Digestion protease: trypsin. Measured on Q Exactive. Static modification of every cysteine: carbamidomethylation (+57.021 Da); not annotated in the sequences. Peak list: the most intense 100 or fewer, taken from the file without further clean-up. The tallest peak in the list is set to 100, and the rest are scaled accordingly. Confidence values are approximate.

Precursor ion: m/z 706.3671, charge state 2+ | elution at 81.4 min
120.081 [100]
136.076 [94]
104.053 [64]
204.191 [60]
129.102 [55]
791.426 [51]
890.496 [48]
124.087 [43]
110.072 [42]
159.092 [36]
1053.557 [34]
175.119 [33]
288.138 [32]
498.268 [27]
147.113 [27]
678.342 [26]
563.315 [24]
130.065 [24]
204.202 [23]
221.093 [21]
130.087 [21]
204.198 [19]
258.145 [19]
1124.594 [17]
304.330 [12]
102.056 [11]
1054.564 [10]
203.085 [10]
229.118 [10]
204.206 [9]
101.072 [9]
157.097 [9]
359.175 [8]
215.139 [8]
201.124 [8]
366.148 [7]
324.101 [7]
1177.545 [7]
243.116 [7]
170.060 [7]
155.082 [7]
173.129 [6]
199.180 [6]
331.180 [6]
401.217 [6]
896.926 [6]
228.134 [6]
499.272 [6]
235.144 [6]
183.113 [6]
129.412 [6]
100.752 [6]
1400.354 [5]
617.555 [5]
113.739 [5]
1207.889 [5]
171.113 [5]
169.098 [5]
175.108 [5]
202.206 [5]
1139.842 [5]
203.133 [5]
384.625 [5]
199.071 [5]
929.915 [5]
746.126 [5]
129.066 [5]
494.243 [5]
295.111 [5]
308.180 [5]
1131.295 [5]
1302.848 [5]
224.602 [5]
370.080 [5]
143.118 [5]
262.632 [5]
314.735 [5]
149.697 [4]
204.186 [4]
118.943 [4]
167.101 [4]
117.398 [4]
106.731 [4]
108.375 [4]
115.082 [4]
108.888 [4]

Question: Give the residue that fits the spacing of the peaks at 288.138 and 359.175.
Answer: Delta = 71.037; match: alanine (A) (residue mass 71.037).

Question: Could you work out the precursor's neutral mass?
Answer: Subtract 1.00728 from the m/z and multiply the result by 2: 1410.720 Da.

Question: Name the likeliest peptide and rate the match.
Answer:
1) GVMAYVIDSSLTR	confident, 99%

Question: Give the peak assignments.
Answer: 136.076 imm(Y), 104.053 imm(M), 129.102 a2, 791.426 y7, 890.496 y8, 1053.557 y9, 175.119 y1, 288.138 b3, 678.342 y6, 563.315 y5, 1124.594 y10, 1054.564 y9 13C, 157.097 b2, 359.175 b4, 366.148 MAY internal, 331.180 a4